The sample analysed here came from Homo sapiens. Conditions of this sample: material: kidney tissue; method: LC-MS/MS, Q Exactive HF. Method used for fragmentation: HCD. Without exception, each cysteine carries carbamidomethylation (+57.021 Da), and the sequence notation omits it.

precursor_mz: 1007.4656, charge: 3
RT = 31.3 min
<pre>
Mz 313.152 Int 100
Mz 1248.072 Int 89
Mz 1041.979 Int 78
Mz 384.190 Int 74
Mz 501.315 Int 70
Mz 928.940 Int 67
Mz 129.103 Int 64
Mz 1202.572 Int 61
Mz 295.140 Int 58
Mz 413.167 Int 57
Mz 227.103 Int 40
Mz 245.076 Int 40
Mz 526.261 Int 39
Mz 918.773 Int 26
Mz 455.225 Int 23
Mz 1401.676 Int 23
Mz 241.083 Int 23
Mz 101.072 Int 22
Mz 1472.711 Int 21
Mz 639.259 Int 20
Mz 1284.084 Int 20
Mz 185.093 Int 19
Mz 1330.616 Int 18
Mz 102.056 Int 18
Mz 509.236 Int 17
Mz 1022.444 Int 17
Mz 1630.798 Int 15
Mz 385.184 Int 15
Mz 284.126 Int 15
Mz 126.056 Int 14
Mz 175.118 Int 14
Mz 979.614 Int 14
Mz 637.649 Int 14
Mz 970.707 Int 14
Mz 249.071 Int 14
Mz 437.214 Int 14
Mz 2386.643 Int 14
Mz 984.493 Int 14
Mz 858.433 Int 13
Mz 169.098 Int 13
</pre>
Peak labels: 501.315 -> y4, 858.433 -> y7 +NQD, 1202.572 -> y10 +SQE, 1330.616 -> y11 +Q, 1401.676 -> y12 +A, 1472.711 -> y13 +A, 1630.798 -> y15 +SA, 928.940 -> y17²⁺ +PE, 1041.979 -> y19²⁺ +PE, 1248.072 -> y23²⁺, 455.225 -> b5, 526.261 -> b6 +A, 129.103 -> y1-H2O, 437.214 -> b5-H2O, 509.236 -> b6-NH3, 169.098 -> internal-AP, 185.093 -> internal-PS, 227.103 -> internal-EP, 245.076 -> internal-DE, 284.126 -> internal-PAD, 295.140 -> internal-PSQ-H2O, 313.152 -> internal-PSQ, 384.190 -> internal-APSQ, 413.167 -> internal-PADE, 639.259 -> internal-PADEPE, 101.072 -> imm(Q), 102.056 -> imm(E)
Top candidate: AAPSQAPADEPEPESAAAQSQENQDTRPK
Confidence: 0.90
Mods: none; Precursor mass error: -0.2 ppm; Explained intensity: 84%; Protein: Melanoma-associated antigen D2 (MAGED2, Q9UNF1); Residues: 143-171; Neutral mass: 3019.375 Da